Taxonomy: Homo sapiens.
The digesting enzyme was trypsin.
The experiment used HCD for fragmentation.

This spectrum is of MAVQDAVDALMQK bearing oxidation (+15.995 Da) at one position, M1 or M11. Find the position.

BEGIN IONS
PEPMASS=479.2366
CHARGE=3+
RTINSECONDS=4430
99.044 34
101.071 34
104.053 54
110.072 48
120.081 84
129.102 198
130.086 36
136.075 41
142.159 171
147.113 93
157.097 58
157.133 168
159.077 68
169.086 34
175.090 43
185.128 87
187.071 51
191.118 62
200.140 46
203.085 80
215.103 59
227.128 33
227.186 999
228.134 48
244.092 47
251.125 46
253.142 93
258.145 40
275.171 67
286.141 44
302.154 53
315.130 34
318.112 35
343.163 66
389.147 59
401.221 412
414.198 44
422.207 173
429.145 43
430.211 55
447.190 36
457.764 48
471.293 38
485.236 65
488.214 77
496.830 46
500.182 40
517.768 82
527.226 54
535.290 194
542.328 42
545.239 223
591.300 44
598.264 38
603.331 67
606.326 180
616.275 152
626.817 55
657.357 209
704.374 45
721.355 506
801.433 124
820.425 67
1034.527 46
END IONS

Judged by y4 at 535.290, b5 at 545.239 and y6 at 721.355, the fit is to M11 and not to M1. The modification sits at M11, so the peptide is MAVQDAVDALM(ox)QK.

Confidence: very high
Assigned peaks: 721.355 y6, 545.239 b5, 657.357 y6-CH4SO, 129.102 y1-H2O, 535.290 y4, 606.326 y5, 422.207 y3, 616.275 b6, 147.113 y1, 203.085 b2, 275.171 y2, 820.425 y7, 343.163 int VQD, 430.211 b4, 527.226 b5-H2O, 104.053 Imm-M, 302.154 b3, 414.198 int AVQD, 286.141 int DAV, 175.090 a2, 542.328 y5-CH4SO, 258.145 y2-NH3, 598.264 b6-H2O, 471.293 y4-CH4SO, 130.086 y1-NH3, 447.190 int DALM(ox), 101.071 Imm-Q, 315.130 int QDA